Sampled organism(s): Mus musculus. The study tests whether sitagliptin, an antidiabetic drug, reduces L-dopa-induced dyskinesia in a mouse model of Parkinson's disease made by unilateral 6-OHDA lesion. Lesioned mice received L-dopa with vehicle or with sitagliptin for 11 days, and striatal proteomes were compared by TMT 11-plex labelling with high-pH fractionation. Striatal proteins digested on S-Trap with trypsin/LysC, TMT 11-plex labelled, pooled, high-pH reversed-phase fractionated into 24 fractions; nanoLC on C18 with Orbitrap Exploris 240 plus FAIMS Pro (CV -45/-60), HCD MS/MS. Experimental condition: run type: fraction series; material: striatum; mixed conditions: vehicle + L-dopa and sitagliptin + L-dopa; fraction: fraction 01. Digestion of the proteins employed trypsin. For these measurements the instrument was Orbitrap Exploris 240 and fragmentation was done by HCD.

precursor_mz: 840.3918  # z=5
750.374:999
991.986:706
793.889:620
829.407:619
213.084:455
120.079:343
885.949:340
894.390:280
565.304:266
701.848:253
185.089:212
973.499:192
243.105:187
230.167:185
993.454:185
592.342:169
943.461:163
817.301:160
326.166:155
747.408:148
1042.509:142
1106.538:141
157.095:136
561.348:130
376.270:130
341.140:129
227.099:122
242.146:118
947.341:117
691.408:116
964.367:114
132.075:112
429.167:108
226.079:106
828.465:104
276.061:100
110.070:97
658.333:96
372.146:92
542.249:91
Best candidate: NQEGLC[Carbamidomethyl]DFPSPENSQGILQTPDIASPSADRPEGEGQK[TMT6plex]
Match probability: 99%
Calculated mass: 4196.9759 Da; Error: -12.7 ppm; Intensity explained: 88%; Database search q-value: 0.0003; Protein's organism: Mus musculus; Precursor neutral mass: 4196.923 Da; Stretches of unproven order: N1-Q2, C6-D7, P9-L18, A28-D29, P31-E32, G33-E34, G35-Q36
Peak annotations: 120.079 [immonium F]; 157.095 [internal PS-CO]; 185.089 [internal PS]; 213.084 [internal PD]; 226.079 [b2-NH3]; 227.099 [internal PE]; 230.167 [whole tag]; 242.146 [internal LQ]; 243.105 [b2]; 276.061 [internal C[Carbamidomethyl]D]; 326.166 [internal PDI]; 341.140 [internal PEN]; 372.146 [b3]; 376.270 [y1]; 429.167 [b4]; 542.249 [b5]; 561.348 [y3]; 565.304 [y8++]; 658.333 [y10++]; 701.848 [y11++]; 747.408 [y5]; 750.374 [y12++]; 793.889 [y13++]; 817.301 [b7]; 829.407 [y14++]; 885.949 [y15++]; 943.461 [y16++]; 947.341 [b8-NH3]; 964.367 [b8]; 973.499 [y7]; 991.986 [y17++]; 1042.509 [y18++]; 1106.538 [y19++]